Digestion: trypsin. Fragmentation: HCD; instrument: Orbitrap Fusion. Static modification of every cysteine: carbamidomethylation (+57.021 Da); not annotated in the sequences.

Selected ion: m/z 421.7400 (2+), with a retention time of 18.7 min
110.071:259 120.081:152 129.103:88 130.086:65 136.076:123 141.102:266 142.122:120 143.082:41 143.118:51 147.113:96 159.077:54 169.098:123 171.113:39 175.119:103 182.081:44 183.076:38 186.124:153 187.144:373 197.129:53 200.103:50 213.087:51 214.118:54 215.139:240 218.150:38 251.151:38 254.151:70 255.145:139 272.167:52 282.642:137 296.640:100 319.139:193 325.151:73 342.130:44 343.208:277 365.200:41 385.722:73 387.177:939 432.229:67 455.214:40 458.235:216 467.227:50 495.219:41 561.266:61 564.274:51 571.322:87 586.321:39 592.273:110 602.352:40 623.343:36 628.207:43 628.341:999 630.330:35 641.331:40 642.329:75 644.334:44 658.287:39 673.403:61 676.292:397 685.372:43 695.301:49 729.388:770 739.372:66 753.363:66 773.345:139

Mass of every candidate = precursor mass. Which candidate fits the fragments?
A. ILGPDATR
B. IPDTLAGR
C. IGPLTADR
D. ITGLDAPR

D, which is ITGLDAPR.

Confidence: 99%
Peak labels: 175.12 -> y1; 187.14 -> a2; 197.13 -> b2-H2O; 215.14 -> b2; 254.15 -> b3-H2O; 255.15 -> y2-NH3; 343.21 -> y3; 365.20 -> y7^2; 458.24 -> y4; 571.32 -> y5; 628.34 -> y6; 729.39 -> y7